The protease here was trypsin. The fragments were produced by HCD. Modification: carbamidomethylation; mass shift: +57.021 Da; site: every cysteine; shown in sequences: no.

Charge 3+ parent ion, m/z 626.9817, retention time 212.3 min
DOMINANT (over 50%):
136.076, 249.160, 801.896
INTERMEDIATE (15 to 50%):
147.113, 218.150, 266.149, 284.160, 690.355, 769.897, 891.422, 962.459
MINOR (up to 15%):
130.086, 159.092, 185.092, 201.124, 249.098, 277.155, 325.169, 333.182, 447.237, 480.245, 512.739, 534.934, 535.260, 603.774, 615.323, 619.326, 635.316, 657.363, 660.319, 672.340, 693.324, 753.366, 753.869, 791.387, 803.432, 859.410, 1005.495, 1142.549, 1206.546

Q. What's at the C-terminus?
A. Residue: lysine (K).

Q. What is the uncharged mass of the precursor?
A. M = (m/z − 1.00728) × 3 = 1877.923 Da.

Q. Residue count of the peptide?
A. 16 residues in total.

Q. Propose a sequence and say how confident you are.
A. YIPSVLHDVEM[+15.9949]VFDAK, 0.99

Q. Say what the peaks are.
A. 147.113 y1, 218.150 y2, 480.245 y4, 1206.546 y10, 603.774 y10++, 660.319 y11++, 753.366 y13++, 801.896 y14++, 534.934 y14+++, 277.155 b2, 130.086 y1-NH3, 201.124 y2-NH3, 1005.495 y9-CH4SO, 1142.549 y10-CH4SO, 769.897 y14-CH4SO++, 249.160 a2, 185.092 PS internal, 266.149 PSV-H2O internal, 284.160 PSV internal, 136.076 immonium Y, 753.869 y13++ isotope